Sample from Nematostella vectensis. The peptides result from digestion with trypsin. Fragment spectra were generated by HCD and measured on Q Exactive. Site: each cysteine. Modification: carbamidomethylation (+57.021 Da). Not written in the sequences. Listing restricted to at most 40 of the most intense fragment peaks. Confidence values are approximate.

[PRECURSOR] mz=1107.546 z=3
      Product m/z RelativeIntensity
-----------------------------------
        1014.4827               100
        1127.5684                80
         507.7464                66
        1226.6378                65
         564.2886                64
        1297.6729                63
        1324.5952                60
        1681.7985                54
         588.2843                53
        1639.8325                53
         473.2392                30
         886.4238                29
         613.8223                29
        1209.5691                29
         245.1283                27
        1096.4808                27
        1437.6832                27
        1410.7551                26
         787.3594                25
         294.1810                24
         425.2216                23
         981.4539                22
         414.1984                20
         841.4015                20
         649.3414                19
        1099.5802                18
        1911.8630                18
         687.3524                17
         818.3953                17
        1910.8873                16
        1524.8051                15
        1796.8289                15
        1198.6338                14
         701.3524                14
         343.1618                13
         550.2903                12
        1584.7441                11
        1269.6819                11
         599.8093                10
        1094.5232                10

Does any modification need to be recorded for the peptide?
Modifications to report: none.

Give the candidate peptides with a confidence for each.
* ASLERDDVQIVAINDPFIDLDYMVYMFK (confidence 99%)

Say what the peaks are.
245.1283 [internal PF] | 294.1810 [y2+] | 343.1618 [internal DVQ] | 414.1984 [internal AIND] | 425.2216 [y3+] | 473.2392 [internal DPFI] | 507.7464 [b9++] | 564.2886 [b10++] | 588.2843 [y4+] | 613.8223 [b11++] | 649.3414 [b12++] | 687.3524 [y5+] | 701.3524 [internal PFIDLD] | 787.3594 [b7+] | 818.3953 [y6+] | 841.4015 [y13++] | 886.4238 [b8+] | 981.4539 [y7+] | 1014.4827 [b9+] | 1096.4808 [y8+] | 1099.5802 [a10+] | 1127.5684 [b10+] | 1209.5691 [y9+] | 1226.6378 [b11+] | 1269.6819 [a12+] | 1297.6729 [b12+] | 1324.5952 [y10+] | 1410.7551 [b13+] | 1437.6832 [y11+] | 1524.8051 [b14+] | 1584.7441 [y12+] | 1639.8325 [b15+] | 1681.7985 [y13+] | 1796.8289 [y14+]

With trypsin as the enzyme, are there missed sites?
missed=1; after R5.

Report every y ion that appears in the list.
y2, y3, y4, y5, y6, y7, y8, y9, y10, y11, y12, y13 and y14.

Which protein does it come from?
Glyceraldehyde-3-phosphate dehydrogenase (NEMVEDRAFT_v1g243086, A7S5Y2), residues 19 to 46.